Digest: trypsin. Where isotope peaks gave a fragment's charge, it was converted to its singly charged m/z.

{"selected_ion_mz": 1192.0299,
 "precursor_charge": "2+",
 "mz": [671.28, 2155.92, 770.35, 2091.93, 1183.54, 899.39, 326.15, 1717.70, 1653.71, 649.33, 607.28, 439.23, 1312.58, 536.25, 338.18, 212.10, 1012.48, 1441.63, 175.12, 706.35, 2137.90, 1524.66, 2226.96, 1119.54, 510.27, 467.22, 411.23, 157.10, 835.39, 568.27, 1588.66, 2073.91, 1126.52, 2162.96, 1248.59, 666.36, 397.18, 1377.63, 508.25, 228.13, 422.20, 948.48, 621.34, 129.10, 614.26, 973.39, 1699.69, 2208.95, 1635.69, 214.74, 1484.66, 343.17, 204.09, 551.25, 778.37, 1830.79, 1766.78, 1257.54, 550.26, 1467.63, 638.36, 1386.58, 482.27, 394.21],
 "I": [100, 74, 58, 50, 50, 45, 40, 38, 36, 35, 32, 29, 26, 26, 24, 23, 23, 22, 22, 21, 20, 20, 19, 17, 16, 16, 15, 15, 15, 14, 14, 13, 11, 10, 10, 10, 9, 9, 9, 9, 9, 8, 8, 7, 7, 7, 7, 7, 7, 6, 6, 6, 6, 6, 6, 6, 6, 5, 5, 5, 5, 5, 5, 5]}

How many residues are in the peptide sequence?
21 amino acid residues.

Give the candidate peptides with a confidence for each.
GVAPNNIEM[Oxidation]EEGNLEVGM[Oxidation]EYR, confident

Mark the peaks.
{"y5": 671.28, "y18": 2155.92, "y6": 770.35, "y18-64": 2091.93, "y10": 1183.54, "y7": 899.39, "int PNN": 326.15, "y14": 1717.70, "y14-64": 1653.71, "b7-17": 649.33, "y5-64": 607.28, "b5": 439.23, "y11": 1312.58, "b6-17": 536.25, "y2": 338.18, "int PN": 212.10, "y8": 1012.48, "y12": 1441.63, "y1": 175.12, "y6-64": 706.35, "y18-18": 2137.90, "y13-64": 1524.66, "y19": 2226.96, "y10-64": 1119.54, "y3": 467.22, "a5": 411.23, "b2": 157.10, "y7-64": 835.39, "int PNNIE": 568.27, "y13": 1588.66, "y9": 1126.52, "y19-64": 2162.96, "y11-64": 1248.59, "b7": 666.36, "int APNN": 397.18, "y12-64": 1377.63, "b3": 228.13, "b5-17": 422.20, "y8-64": 948.48, "a2": 129.10, "y4": 614.26, "y14-18": 1699.69, "b20": 2208.95, "b14": 1484.66, "b8-17": 778.37, "y15": 1830.79, "y15-64": 1766.78, "b12": 1257.54, "y4-64": 550.26, "b14-17": 1467.63, "a7": 638.36}